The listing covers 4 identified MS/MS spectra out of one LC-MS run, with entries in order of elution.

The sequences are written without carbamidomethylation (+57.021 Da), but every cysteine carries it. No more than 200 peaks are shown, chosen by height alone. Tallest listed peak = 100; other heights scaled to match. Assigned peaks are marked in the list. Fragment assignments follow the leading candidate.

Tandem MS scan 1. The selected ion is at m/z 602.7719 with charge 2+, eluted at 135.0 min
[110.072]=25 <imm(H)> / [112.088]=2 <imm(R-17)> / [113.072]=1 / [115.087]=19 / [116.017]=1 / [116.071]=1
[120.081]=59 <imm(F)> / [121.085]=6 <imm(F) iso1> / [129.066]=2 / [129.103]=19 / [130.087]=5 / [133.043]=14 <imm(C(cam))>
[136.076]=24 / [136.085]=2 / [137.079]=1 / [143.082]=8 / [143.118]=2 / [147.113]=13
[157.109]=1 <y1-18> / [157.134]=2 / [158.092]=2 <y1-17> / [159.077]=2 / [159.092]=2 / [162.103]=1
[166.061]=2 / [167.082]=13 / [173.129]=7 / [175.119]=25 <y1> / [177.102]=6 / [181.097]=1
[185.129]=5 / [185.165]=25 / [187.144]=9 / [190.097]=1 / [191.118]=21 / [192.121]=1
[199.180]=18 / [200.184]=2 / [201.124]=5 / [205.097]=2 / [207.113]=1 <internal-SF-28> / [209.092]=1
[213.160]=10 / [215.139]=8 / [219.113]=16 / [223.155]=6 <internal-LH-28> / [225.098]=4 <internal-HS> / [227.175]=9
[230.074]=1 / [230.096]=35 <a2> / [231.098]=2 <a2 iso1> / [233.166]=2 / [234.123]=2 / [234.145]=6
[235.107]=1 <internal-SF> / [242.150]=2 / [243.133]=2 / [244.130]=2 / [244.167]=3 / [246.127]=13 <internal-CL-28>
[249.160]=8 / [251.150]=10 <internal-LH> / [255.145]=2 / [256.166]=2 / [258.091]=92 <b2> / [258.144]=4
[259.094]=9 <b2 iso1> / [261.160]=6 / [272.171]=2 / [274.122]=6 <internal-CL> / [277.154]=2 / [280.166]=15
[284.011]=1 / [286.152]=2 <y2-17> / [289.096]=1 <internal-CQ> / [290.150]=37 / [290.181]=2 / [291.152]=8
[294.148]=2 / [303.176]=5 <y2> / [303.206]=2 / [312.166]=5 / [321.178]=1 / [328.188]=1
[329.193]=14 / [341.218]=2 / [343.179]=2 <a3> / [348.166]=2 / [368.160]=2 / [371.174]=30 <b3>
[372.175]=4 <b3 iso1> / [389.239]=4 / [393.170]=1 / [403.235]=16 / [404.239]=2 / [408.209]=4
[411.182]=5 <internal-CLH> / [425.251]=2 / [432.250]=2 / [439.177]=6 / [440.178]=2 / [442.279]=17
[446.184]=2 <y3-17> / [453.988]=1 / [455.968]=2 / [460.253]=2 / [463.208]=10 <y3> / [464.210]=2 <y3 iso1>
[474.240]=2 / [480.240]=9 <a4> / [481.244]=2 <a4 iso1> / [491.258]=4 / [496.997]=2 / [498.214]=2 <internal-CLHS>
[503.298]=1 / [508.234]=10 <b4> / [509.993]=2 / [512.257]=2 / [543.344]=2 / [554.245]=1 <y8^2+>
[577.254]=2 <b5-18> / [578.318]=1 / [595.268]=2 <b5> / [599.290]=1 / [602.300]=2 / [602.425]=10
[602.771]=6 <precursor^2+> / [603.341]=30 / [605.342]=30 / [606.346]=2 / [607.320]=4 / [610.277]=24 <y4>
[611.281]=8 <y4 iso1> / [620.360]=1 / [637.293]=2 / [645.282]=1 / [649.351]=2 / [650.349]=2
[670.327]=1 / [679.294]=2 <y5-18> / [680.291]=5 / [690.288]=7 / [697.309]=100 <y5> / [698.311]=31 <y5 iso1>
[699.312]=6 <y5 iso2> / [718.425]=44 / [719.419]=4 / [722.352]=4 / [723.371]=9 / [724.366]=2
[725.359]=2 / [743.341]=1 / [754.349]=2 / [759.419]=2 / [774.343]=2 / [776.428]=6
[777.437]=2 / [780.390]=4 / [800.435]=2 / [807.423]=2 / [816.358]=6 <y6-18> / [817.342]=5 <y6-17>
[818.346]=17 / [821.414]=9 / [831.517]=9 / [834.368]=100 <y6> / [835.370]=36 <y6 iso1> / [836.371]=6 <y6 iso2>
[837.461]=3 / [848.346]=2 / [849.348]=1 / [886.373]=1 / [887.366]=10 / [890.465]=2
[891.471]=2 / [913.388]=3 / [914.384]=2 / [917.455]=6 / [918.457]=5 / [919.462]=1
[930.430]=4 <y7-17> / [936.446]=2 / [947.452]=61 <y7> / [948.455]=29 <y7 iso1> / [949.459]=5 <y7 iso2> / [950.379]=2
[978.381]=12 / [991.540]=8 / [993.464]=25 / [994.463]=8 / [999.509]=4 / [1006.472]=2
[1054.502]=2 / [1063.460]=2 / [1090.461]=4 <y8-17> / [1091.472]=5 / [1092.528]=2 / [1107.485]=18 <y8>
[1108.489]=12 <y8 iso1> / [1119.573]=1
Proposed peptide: PCLHSFCQR
Confidence: firm, 99%
Protein's organism: Homo sapiens
Neutral mass: 1203.529 Da
Probably co-isolated: M[+15.9949]QREEQCILYLGPR [z=3] - 272.171 [y2], 329.193 [y3], 442.279 [y4], 605.342 [y5], 690.288 [b5], 718.425 [y6], 818.346 [b6], 978.381 [b7], 991.540 [y8]

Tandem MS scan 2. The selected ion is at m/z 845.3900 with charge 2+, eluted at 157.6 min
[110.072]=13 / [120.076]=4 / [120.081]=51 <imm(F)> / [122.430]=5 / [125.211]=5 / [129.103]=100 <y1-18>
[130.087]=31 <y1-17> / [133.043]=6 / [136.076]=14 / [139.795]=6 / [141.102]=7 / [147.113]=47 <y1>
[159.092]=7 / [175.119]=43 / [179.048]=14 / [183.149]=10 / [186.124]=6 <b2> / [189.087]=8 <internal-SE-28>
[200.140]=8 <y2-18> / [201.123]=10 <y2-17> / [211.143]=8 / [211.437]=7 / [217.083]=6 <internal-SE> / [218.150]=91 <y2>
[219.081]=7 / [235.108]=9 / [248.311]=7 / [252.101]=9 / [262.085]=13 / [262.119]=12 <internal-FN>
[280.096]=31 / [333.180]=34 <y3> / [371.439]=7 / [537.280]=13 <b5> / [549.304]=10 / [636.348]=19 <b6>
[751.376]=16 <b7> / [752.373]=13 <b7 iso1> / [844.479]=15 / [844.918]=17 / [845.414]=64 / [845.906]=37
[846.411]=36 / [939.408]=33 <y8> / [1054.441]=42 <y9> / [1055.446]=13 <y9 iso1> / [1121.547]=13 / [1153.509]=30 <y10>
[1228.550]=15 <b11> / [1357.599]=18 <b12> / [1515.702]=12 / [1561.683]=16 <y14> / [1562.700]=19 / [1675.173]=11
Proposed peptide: KGFGFVDFNSEEDAK
Confidence: firm, 99%
Protein's organism: Homo sapiens
Neutral mass: 1688.765 Da

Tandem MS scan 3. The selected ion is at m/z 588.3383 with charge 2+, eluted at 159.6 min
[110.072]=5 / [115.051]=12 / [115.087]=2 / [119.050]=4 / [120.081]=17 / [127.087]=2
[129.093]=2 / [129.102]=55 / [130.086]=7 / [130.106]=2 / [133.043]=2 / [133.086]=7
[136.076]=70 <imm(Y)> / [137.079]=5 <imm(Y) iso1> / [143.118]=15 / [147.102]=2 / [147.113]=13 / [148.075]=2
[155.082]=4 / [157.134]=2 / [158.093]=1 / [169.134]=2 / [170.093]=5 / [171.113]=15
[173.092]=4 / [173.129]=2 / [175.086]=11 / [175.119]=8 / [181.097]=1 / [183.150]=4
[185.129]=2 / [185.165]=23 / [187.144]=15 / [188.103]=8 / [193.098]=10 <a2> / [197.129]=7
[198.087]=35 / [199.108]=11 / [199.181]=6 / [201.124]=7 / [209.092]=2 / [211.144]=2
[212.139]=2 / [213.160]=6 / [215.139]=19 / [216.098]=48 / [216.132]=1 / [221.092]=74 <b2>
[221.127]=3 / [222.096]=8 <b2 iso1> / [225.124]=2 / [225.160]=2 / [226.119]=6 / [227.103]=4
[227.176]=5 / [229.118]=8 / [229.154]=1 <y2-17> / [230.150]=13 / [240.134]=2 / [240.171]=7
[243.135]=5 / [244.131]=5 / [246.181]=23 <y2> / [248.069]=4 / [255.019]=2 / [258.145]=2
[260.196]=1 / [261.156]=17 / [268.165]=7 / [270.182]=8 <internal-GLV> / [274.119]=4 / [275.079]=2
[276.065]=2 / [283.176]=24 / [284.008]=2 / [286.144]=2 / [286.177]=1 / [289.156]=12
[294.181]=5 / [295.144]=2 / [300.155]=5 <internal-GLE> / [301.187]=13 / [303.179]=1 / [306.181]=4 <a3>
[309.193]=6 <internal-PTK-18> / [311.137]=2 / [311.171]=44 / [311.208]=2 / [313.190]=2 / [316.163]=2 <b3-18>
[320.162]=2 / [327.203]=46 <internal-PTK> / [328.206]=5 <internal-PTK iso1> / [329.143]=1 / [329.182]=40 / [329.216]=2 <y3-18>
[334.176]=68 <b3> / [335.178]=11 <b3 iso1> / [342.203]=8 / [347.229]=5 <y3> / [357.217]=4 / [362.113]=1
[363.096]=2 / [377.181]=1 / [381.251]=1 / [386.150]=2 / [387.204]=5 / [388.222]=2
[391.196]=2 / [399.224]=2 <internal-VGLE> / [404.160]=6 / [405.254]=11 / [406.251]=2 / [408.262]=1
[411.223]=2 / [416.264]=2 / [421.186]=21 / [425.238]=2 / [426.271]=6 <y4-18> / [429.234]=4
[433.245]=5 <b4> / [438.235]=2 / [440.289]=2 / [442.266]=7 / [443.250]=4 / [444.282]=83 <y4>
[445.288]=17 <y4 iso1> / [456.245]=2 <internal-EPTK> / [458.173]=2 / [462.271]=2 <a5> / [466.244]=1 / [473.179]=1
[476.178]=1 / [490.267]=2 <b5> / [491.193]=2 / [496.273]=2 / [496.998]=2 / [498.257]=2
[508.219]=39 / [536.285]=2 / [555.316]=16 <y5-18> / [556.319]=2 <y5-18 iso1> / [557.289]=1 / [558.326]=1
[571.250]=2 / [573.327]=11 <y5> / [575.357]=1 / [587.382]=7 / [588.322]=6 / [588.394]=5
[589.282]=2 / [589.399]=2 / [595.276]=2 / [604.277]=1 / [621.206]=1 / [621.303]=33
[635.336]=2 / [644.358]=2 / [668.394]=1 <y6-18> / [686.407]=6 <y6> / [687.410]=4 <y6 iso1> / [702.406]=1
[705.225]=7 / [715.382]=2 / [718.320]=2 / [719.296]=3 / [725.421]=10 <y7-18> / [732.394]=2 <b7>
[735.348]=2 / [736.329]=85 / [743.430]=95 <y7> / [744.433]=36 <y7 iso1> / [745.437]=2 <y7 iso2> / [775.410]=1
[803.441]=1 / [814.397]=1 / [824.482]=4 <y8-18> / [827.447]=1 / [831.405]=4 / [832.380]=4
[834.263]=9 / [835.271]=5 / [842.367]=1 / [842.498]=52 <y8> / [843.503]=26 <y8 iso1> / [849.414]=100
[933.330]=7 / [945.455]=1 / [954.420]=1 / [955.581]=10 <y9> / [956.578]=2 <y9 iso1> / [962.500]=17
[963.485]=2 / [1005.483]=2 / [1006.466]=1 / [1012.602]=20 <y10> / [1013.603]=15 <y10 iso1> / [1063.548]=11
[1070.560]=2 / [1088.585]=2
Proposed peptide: YGLVGLEPTKV
Confidence: firm, 99%
Protein's organism: Homo sapiens
Neutral mass: 1174.662 Da

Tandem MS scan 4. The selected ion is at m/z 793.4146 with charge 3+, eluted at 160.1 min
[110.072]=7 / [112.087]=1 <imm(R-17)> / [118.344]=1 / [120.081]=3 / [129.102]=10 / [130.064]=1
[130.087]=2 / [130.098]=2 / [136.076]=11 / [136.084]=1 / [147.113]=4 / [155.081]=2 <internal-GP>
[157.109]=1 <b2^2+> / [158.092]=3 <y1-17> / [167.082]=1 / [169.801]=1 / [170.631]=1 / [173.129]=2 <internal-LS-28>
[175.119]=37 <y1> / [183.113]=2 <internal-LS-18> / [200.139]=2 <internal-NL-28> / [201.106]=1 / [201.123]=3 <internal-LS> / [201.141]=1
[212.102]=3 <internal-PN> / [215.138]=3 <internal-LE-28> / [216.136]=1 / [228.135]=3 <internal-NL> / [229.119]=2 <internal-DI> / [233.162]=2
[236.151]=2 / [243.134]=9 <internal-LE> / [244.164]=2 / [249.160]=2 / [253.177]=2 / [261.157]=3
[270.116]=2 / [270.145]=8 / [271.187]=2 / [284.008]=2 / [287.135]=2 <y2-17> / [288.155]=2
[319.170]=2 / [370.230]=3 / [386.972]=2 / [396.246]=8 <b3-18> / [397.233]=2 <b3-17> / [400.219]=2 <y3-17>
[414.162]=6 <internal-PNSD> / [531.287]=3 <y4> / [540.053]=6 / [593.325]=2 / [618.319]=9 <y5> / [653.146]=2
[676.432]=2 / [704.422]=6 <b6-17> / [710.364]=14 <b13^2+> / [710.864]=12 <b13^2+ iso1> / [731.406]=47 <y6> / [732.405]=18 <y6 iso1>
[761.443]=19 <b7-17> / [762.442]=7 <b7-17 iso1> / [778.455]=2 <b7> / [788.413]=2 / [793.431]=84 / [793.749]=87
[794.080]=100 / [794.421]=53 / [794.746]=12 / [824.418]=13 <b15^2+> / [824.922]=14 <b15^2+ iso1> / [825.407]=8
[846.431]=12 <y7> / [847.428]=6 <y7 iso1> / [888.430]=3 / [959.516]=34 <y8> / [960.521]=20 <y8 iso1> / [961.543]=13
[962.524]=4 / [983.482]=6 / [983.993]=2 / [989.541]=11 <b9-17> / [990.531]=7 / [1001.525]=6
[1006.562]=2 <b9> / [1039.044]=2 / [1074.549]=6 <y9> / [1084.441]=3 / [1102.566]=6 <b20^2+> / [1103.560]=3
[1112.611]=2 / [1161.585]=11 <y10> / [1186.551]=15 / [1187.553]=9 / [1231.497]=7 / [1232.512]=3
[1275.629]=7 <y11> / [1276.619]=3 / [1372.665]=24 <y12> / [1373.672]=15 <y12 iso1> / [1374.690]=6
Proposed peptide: RRTPPLGPMPNSDIDLSNLER
Confidence: firm, 99%
Protein's organism: Homo sapiens
Neutral mass: 2377.222 Da

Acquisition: The analysed material came from Homo sapiens. Method study testing whether an ultra-tolerant (±500 Da) Sequest database search can assign the many unmatched MS/MS spectra in shotgun proteomics as peptides carrying known or unknown modifications. A deep HEK293T cell proteome dataset, fractionated into 12 fractions each acquired twice, served as test data. Fragmented using HCD.